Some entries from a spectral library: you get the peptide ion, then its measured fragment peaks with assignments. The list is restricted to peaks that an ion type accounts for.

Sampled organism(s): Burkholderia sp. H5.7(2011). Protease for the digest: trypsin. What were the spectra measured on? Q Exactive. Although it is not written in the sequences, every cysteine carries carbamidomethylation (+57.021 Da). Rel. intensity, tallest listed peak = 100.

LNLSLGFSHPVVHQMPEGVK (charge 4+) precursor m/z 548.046
- m/z 173.129 | RelativeIntensity 61 | assignment internal LS-CO
- m/z 183.113 | RelativeIntensity 45 | assignment internal LS-H2O
- m/z 197.129 | RelativeIntensity 10 | assignment internal PV
- m/z 200.140 | RelativeIntensity 98 | assignment a2
- m/z 201.124 | RelativeIntensity 24 | assignment internal LS
- m/z 211.108 | RelativeIntensity 30 | assignment b2-NH3
- m/z 225.099 | RelativeIntensity 13 | assignment internal SH
- m/z 228.135 | RelativeIntensity 100 | assignment b2
- m/z 284.123 | RelativeIntensity 12 | assignment internal PEG
- m/z 296.197 | RelativeIntensity 16 | assignment internal PVV
- m/z 303.203 | RelativeIntensity 15 | assignment y3
- m/z 429.189 | RelativeIntensity 12 | assignment internal GFSH
- m/z 463.232 | RelativeIntensity 14 | assignment y8²⁺
- m/z 529.299 | RelativeIntensity 49 | assignment y5
- m/z 550.282 | RelativeIntensity 20 | assignment y15³⁺
- m/z 587.976 | RelativeIntensity 15 | assignment y16³⁺
- m/z 610.827 | RelativeIntensity 44 | assignment y11²⁺
- m/z 660.340 | RelativeIntensity 17 | assignment y6
- m/z 679.357 | RelativeIntensity 11 | assignment y12²⁺
- m/z 679.858 | RelativeIntensity 12 | assignment y12²⁺ 13C
- m/z 692.359 | RelativeIntensity 10 | assignment internal PVVHQM
- m/z 722.873 | RelativeIntensity 18 | assignment y13²⁺
- m/z 771.373 | RelativeIntensity 9 | assignment y7-NH3
- m/z 788.404 | RelativeIntensity 16 | assignment y7
- m/z 796.403 | RelativeIntensity 11 | assignment y14²⁺
- m/z 824.920 | RelativeIntensity 56 | assignment y15²⁺
- m/z 881.460 | RelativeIntensity 18 | assignment y16²⁺
- m/z 881.962 | RelativeIntensity 25 | assignment y16²⁺ 13C
- m/z 924.976 | RelativeIntensity 31 | assignment y17²⁺
- m/z 925.471 | RelativeIntensity 50 | assignment y17²⁺ 13C
- m/z 1024.519 | RelativeIntensity 9 | assignment y9
- m/z 1220.650 | RelativeIntensity 55 | assignment y11
Est. probability: 0.99

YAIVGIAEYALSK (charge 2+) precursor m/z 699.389
- m/z 129.102 | RelativeIntensity 12 | assignment y1-H2O
- m/z 130.086 | RelativeIntensity 2 | assignment y1-NH3
- m/z 136.076 | RelativeIntensity 38 | assignment immonium Y
- m/z 147.113 | RelativeIntensity 3 | assignment y1
- m/z 157.134 | RelativeIntensity 3 | assignment internal AI-CO
- m/z 185.129 | RelativeIntensity 2 | assignment internal AI
- m/z 185.165 | RelativeIntensity 20 | assignment internal IV-CO
- m/z 201.088 | RelativeIntensity 2 | assignment internal AE
- m/z 201.123 | RelativeIntensity 2 | assignment internal LS
- m/z 207.113 | RelativeIntensity 39 | assignment a2
- m/z 213.161 | RelativeIntensity 8 | assignment internal IV
- m/z 234.145 | RelativeIntensity 10 | assignment y2
- m/z 235.107 | RelativeIntensity 100 | assignment b2
- m/z 270.182 | RelativeIntensity 8 | assignment internal IVG
- m/z 284.198 | RelativeIntensity 3 | assignment internal AIV
- m/z 341.221 | RelativeIntensity 4 | assignment internal AIVG
- m/z 347.229 | RelativeIntensity 10 | assignment y3
- m/z 348.191 | RelativeIntensity 39 | assignment b3
- m/z 364.150 | RelativeIntensity 8 | assignment internal AEY
- m/z 371.193 | RelativeIntensity 3 | assignment internal GIAE
- m/z 418.266 | RelativeIntensity 11 | assignment y4
- m/z 435.187 | RelativeIntensity 3 | assignment internal AEYA
- m/z 504.280 | RelativeIntensity 2 | assignment b5
- m/z 581.328 | RelativeIntensity 12 | assignment y5
- m/z 690.377 | RelativeIntensity 4 | assignment precursor-H2O²⁺
- m/z 710.367 | RelativeIntensity 12 | assignment y6
- m/z 781.409 | RelativeIntensity 30 | assignment y7
- m/z 894.493 | RelativeIntensity 11 | assignment y8
- m/z 951.514 | RelativeIntensity 68 | assignment y9
- m/z 1050.579 | RelativeIntensity 34 | assignment y10
- m/z 1163.669 | RelativeIntensity 4 | assignment y11
Est. probability: 0.99

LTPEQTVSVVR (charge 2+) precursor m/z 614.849
- m/z 86.097 | RelativeIntensity 100 | assignment immonium L/I
- m/z 101.071 | RelativeIntensity 30 | assignment immonium Q
- m/z 175.119 | RelativeIntensity 59 | assignment y1
- m/z 187.144 | RelativeIntensity 76 | assignment a2
- m/z 215.138 | RelativeIntensity 45 | assignment b2
- m/z 274.186 | RelativeIntensity 12 | assignment y2
- m/z 355.161 | RelativeIntensity 33 | assignment internal PEQ
- m/z 460.283 | RelativeIntensity 56 | assignment y4
- m/z 498.778 | RelativeIntensity 15 | assignment y9-H2O²⁺
- m/z 499.275 | RelativeIntensity 34 | assignment y9-NH3²⁺
- m/z 507.781 | RelativeIntensity 47 | assignment y9²⁺
- m/z 559.357 | RelativeIntensity 12 | assignment y5
- m/z 660.404 | RelativeIntensity 59 | assignment y6
- m/z 788.459 | RelativeIntensity 82 | assignment y7
- m/z 900.491 | RelativeIntensity 12 | assignment y8-NH3
- m/z 917.493 | RelativeIntensity 44 | assignment y8
- m/z 1014.542 | RelativeIntensity 35 | assignment y9
Est. probability: 0.99

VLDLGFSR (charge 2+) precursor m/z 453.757
- m/z 72.081 | RelativeIntensity 85 | assignment immonium V
- m/z 86.097 | RelativeIntensity 86 | assignment immonium L/I
- m/z 112.087 | RelativeIntensity 1 | assignment immonium R-NH3
- m/z 120.081 | RelativeIntensity 9 | assignment immonium F
- m/z 158.093 | RelativeIntensity 1 | assignment y1-NH3
- m/z 175.119 | RelativeIntensity 12 | assignment y1
- m/z 185.165 | RelativeIntensity 86 | assignment a2
- m/z 201.123 | RelativeIntensity 6 | assignment internal LD-CO
- m/z 213.159 | RelativeIntensity 24 | assignment b2
- m/z 229.118 | RelativeIntensity 6 | assignment internal LD
- m/z 245.123 | RelativeIntensity 5 | assignment y2-NH3
- m/z 262.150 | RelativeIntensity 3 | assignment y2
- m/z 286.140 | RelativeIntensity 4 | assignment internal DLG
- m/z 310.176 | RelativeIntensity 1 | assignment b3-H2O
- m/z 328.186 | RelativeIntensity 21 | assignment b3
- m/z 392.195 | RelativeIntensity 1 | assignment y3-NH3
- m/z 405.211 | RelativeIntensity 1 | assignment internal LGFS
- m/z 409.219 | RelativeIntensity 4 | assignment y3
- m/z 449.213 | RelativeIntensity 1 | assignment y4-NH3
- m/z 466.240 | RelativeIntensity 33 | assignment y4
- m/z 579.324 | RelativeIntensity 44 | assignment y5
- m/z 676.337 | RelativeIntensity 4 | assignment y6-H2O
- m/z 677.328 | RelativeIntensity 3 | assignment y6-NH3
- m/z 694.351 | RelativeIntensity 100 | assignment y6
- m/z 807.435 | RelativeIntensity 19 | assignment y7
Est. probability: 0.99

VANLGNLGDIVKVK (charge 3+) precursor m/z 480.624
- m/z 129.102 | RelativeIntensity 80 | assignment y1-H2O
- m/z 130.086 | RelativeIntensity 16 | assignment y1-NH3
- m/z 143.118 | RelativeIntensity 100 | assignment a2
- m/z 147.112 | RelativeIntensity 32 | assignment y1
- m/z 171.112 | RelativeIntensity 82 | assignment b2
- m/z 172.071 | RelativeIntensity 25 | assignment internal GN
- m/z 186.087 | RelativeIntensity 39 | assignment internal AN
- m/z 200.139 | RelativeIntensity 92 | assignment internal NL-CO
- m/z 228.134 | RelativeIntensity 44 | assignment internal NL
- m/z 228.170 | RelativeIntensity 20 | assignment y2-H2O
- m/z 246.181 | RelativeIntensity 30 | assignment y2
- m/z 285.156 | RelativeIntensity 57 | assignment b3
- m/z 286.139 | RelativeIntensity 21 | assignment internal LGD
- m/z 299.169 | RelativeIntensity 7 | assignment internal ANL
- m/z 374.275 | RelativeIntensity 33 | assignment y3
- m/z 385.206 | RelativeIntensity 10 | assignment internal GDIV
- m/z 436.285 | RelativeIntensity 5 | assignment y8²⁺
- m/z 473.344 | RelativeIntensity 41 | assignment y4
- m/z 493.302 | RelativeIntensity 5 | assignment y9²⁺
- m/z 521.813 | RelativeIntensity 23 | assignment y10²⁺
- m/z 552.276 | RelativeIntensity 5 | assignment b6-NH3
- m/z 569.299 | RelativeIntensity 6 | assignment b6
- m/z 578.357 | RelativeIntensity 19 | assignment y11²⁺
- m/z 586.425 | RelativeIntensity 23 | assignment y5
- m/z 635.374 | RelativeIntensity 17 | assignment y12²⁺
- m/z 670.896 | RelativeIntensity 16 | assignment y13²⁺
- m/z 701.454 | RelativeIntensity 18 | assignment y6
- m/z 758.476 | RelativeIntensity 94 | assignment y7
- m/z 871.557 | RelativeIntensity 21 | assignment y8
- m/z 985.588 | RelativeIntensity 10 | assignment y9
- m/z 1025.608 | RelativeIntensity 6 | assignment y10-NH3
- m/z 1042.623 | RelativeIntensity 60 | assignment y10
Est. probability: 0.99

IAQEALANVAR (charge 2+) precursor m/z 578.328
- m/z 84.045 | RelativeIntensity 27 | assignment immonium E-H2O
- m/z 86.097 | RelativeIntensity 100 | assignment immonium L/I
- m/z 101.071 | RelativeIntensity 50 | assignment immonium Q
- m/z 157.133 | RelativeIntensity 35 | assignment a2
- m/z 175.118 | RelativeIntensity 32 | assignment y1
- m/z 185.128 | RelativeIntensity 29 | assignment b2
- m/z 200.103 | RelativeIntensity 28 | assignment internal AQ
- m/z 240.096 | RelativeIntensity 6 | assignment internal QE-H2O
- m/z 246.155 | RelativeIntensity 8 | assignment y2
- m/z 257.138 | RelativeIntensity 9 | assignment y5-NH3²⁺
- m/z 258.108 | RelativeIntensity 19 | assignment internal QE
- m/z 313.187 | RelativeIntensity 18 | assignment b3
- m/z 329.144 | RelativeIntensity 18 | assignment internal AQE
- m/z 345.226 | RelativeIntensity 6 | assignment y3
- m/z 442.224 | RelativeIntensity 6 | assignment b4
- m/z 459.265 | RelativeIntensity 21 | assignment y4
- m/z 477.261 | RelativeIntensity 51 | assignment y9-H2O²⁺
- m/z 513.269 | RelativeIntensity 10 | assignment b5
- m/z 530.305 | RelativeIntensity 72 | assignment y5
- m/z 643.388 | RelativeIntensity 68 | assignment y6
- m/z 714.425 | RelativeIntensity 91 | assignment y7
- m/z 843.465 | RelativeIntensity 93 | assignment y8
- m/z 954.497 | RelativeIntensity 18 | assignment y9-NH3
- m/z 971.522 | RelativeIntensity 30 | assignment y9
- m/z 1042.552 | RelativeIntensity 22 | assignment y10
Est. probability: 0.99